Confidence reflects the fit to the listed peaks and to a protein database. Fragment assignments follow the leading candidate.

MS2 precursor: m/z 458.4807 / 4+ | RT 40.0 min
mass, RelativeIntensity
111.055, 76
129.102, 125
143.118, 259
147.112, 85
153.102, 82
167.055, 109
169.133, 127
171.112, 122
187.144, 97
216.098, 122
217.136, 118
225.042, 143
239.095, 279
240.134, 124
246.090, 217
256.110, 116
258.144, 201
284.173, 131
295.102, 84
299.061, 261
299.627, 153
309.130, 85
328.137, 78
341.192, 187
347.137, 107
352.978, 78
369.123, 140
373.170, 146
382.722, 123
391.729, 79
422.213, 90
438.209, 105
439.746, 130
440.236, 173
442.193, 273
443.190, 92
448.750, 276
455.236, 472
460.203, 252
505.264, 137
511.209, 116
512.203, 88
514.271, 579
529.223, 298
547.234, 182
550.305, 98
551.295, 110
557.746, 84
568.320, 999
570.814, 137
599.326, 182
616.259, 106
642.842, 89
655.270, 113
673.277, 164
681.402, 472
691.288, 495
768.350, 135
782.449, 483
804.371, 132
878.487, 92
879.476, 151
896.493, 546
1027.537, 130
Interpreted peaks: 568.320 is y5; 514.271 is y9^2+; 896.493 is y8; 691.288 is b7; 782.449 is y7; 455.236 is y4; 681.402 is y6; 529.223 is b5-H2O; 448.750 is y8^2+; 442.193 is b4-H2O; 143.118 is internal GL-CO; 460.203 is b4; 246.090 is internal MN; 258.144 is b2; 341.192 is y3; 547.234 is b5; 599.326 is y11^2+; 440.236 is y8-NH3^2+; 673.277 is b7-H2O; 879.476 is y8-NH3; 373.170 is b3; 505.264 is y9-H2O^2+; 570.814 is y10^2+; 804.371 is b8; 284.173 is y2; 1027.537 is y9; 439.746 is y8-H2O^2+; 129.102 is y1-H2O; 240.134 is b2-H2O; 382.722 is y7-H2O^2+; 171.112 is internal GL; 216.098 is internal NT; 551.295 is y5-NH3; 347.137 is internal MNT; 616.259 is b6-H2O; 438.209 is y4-NH3; 878.487 is y8-H2O; 422.213 is internal LNGH; 642.842 is y12^2+; 309.130 is internal NGH; 147.112 is y1; 391.729 is y7^2+
Interpretation: KEDSSSGLMNTLLNGHK [very high, 99%]
Chemical formula: C75H127N23O28S
Backbone bonds with an ion: 15 of 16
Taxon: Homo sapiens
Residues whose order the peaks leave open: K1-E2

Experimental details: Taxon: Homo sapiens. Proteins were proteolysed with trypsin. Fragmentation method: HCD.